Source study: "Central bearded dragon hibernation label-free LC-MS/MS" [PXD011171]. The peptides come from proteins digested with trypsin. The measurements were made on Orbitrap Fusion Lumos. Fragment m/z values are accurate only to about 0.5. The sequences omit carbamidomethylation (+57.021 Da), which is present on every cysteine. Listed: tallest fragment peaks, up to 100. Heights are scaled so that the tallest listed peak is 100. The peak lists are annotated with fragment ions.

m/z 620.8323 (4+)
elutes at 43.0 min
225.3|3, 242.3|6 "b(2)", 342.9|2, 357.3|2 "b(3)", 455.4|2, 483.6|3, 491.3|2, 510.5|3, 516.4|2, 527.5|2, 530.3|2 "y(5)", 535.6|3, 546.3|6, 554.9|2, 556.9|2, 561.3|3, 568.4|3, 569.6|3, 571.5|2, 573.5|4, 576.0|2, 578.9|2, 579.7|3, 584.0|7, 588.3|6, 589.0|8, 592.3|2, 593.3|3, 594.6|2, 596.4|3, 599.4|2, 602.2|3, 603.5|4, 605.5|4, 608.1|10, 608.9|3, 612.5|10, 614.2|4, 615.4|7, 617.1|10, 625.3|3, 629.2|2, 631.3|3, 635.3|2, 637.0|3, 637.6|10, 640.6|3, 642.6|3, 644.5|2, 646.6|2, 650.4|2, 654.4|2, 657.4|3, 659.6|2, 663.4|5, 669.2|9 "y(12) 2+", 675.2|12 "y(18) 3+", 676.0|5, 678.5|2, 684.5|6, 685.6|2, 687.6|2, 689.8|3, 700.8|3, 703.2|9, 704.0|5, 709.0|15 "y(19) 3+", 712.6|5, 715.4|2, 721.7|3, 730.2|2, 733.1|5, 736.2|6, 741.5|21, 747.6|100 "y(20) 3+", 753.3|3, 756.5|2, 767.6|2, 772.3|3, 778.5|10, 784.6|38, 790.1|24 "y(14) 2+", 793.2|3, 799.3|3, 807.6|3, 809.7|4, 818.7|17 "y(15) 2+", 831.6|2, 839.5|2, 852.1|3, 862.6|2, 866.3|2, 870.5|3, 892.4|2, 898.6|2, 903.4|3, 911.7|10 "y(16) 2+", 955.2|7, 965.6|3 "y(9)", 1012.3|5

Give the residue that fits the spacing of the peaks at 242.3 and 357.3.
Difference 115.0, in line with aspartate (D) (residue mass 115.0).

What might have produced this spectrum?
- LQDTNSWGNQSKRPPKLGQIGR (prob. 99%)

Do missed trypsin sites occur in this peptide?
2 left uncut: after K12 and K16.